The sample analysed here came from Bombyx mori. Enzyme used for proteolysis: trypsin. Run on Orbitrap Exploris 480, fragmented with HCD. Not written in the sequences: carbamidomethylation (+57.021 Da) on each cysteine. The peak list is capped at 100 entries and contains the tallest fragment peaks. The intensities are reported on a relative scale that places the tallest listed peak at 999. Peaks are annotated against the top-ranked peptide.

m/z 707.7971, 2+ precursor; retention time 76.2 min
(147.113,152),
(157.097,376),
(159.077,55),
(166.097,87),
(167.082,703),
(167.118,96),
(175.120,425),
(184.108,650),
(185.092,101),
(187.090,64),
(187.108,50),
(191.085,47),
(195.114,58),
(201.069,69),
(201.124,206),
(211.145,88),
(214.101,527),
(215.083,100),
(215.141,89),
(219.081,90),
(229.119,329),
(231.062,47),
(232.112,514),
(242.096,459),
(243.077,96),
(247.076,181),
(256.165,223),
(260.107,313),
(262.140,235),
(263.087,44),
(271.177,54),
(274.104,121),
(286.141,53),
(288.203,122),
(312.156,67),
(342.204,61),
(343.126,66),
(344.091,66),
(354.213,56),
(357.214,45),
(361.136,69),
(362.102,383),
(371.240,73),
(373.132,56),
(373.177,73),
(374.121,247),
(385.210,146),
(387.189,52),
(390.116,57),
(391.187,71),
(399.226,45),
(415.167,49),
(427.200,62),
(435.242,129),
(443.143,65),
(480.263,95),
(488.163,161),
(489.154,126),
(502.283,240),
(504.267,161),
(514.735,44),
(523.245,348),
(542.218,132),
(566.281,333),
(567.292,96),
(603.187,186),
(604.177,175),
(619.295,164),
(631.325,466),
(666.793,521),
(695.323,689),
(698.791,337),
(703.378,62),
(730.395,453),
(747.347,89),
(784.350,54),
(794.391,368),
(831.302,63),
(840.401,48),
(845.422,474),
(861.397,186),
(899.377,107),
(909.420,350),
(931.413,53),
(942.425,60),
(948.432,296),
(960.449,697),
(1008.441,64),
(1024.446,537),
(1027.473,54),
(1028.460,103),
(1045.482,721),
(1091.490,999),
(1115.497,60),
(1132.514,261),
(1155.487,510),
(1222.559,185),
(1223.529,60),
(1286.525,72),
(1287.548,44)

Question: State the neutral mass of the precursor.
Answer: M = (m/z − 1.00728) × 2 = 1413.580 Da.

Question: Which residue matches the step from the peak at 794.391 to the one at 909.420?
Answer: gap=115.029; residue=aspartate (D); residue mass=115.027

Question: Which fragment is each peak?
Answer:
- 175.12: y1
- 288.20: y2
- 435.24: y3
- 566.28: y4
- 695.32: y5
- 794.39: y6
- 909.42: y7
- 1024.45: y8
- 1155.49: y9
- 1286.53: y10
- 260.11: b2
- 271.18: y2-NH3
- 371.24: y3-CH4SO
- 502.28: y4-CH4SO
- 631.33: y5-CH4SO
- 730.40: y6-CH4SO
- 845.42: y7-CH4SO
- 960.45: y8-CH4SO
- 1091.49: y9-CH4SO
- 242.10: b2-H2O
- 243.08: b2-NH3
- 374.12: b3-NH3
- 488.16: b4-H2O
- 603.19: b5-H2O
- 604.18: b5-NH3
- 831.30: b7-H2O
- 232.11: a2
- 698.79: precursor-H2O++
- 362.10: internal-MDD

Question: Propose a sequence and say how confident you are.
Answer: QMMDDVEMM[Oxidation]IR - 0.90 / QMMDDVEM[Oxidation]MIR - 0.05

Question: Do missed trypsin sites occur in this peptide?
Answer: None.

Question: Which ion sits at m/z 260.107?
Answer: The peak at m/z 260.107 is b2: the first 2 residues (QM), charge 1+.

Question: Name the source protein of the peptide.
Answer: Sex-specific storage-protein 1 (SP1, P09179), residues 335 to 345; number of other genes with the same peptide: 1.

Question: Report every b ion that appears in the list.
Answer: b2.